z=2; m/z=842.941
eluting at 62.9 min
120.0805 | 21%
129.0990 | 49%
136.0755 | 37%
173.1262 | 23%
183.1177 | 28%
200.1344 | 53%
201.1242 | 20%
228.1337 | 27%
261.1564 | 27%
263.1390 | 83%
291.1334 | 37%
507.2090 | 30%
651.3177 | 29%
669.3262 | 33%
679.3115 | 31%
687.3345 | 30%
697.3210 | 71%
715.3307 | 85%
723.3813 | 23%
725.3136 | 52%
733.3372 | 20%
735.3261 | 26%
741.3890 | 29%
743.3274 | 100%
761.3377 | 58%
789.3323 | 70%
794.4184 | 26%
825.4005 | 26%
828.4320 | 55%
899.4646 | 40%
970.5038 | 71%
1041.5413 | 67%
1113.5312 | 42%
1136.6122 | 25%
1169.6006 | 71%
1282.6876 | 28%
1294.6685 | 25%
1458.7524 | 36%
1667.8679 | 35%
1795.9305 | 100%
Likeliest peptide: QVYSATQLAAMFINK
Probability: 0.90
Monoisotopic mass: 1683.8654 Da | Intensity explained: 16% | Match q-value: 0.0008 | Observed mass: 1683.867 Da | Order taken from the database: Q1-V2, S4-A5, T6-L8, A10-I13, N14-K15
Peak identities: 120.0805 is imm(F), 136.0755 is imm(Y), 228.1337 is b2, 261.1564 is y2, 723.3813 is y6, 761.3377 is b7-NH3, 794.4184 is y7, 1136.6122 is y10, 1294.6685 is y12

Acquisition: Enzymatic digestion was performed using trypsin.